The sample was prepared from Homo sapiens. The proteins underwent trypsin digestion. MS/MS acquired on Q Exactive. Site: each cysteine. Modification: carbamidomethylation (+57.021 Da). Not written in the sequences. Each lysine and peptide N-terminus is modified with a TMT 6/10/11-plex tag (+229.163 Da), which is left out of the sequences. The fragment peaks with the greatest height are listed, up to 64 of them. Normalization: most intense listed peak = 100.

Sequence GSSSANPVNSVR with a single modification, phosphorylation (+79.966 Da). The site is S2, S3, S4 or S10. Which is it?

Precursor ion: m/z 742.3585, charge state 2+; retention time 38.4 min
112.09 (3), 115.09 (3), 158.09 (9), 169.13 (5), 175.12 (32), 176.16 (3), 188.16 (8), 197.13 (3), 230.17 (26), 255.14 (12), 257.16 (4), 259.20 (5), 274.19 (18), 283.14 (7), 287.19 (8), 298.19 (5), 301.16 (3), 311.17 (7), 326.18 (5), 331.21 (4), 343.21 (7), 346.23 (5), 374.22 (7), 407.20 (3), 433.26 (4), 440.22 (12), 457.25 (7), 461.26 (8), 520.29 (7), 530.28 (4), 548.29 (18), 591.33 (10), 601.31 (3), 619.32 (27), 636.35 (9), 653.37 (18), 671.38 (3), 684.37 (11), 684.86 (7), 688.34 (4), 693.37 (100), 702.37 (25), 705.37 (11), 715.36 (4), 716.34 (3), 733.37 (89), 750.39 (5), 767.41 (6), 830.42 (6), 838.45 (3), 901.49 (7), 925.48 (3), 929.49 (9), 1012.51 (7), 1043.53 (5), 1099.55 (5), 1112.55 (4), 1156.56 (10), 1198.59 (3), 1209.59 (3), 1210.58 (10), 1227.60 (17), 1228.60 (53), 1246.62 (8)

Ion(s) b4 at 548.29, b5 at 619.32 and b8 at 929.49: match for S10, no match for S4. It is S10, and not S3, that fits b4 at 548.29, b5 at 619.32 and b8 at 929.49. There is a fit between b4 at 548.29, b5 at 619.32 and b8 at 929.49 and S10, and none between b4 at 548.29, b5 at 619.32 and b8 at 929.49 and S2. The site of modification is S10; the peptide is GSSSANPVNS(ph)VR.

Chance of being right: 99%
Fragment assignments: {"R-NH3 immonium": 112.09, "y1-NH3": 158.09, "PV-CO internal": 169.13, "y1": 175.12, "PV internal": 197.13, "intact tag": 230.17, "y2-NH3": 257.16, "a1": 259.20, "y2": 274.19, "ANP internal": 283.14, "b1": 287.19, "NPV internal": 311.17, "y3-H3PO4": 343.21, "a2": 346.23, "b2": 374.22, "a3": 433.26, "y4-H3PO4": 457.25, "b3": 461.26, "a4": 520.29, "b4-H2O": 530.28, "b4": 548.29, "a5": 591.33, "b5-H2O": 601.31, "b5": 619.32, "y6-H3PO4": 653.37, "prec-H3PO4^2+": 693.37, "a6": 705.37, "b6-H2O": 715.36, "b6-NH3": 716.34, "b6": 733.37, "y7-H3PO4": 767.41, "b7": 830.42, "y8-H3PO4": 838.45, "a8": 901.49, "y9-H3PO4": 925.48, "b8": 929.49, "y10-H3PO4": 1012.51, "b9": 1043.53, "y11-H3PO4": 1099.55, "b10-H3PO4": 1112.55}